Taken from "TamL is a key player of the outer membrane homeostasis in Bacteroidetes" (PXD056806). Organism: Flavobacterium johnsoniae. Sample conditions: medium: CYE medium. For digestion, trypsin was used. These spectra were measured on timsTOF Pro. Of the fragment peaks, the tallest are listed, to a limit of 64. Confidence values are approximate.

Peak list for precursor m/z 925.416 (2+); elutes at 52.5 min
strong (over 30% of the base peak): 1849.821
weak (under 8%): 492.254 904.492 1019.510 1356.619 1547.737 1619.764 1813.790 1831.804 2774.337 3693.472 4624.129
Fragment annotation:
  904.492 y8
  1019.510 y9
  1619.764 y15
  1849.821 precursor
Proposed peptide: DDAGTENQDTTAHSFLK (about even)
Measured neutral mass: 1848.817 Da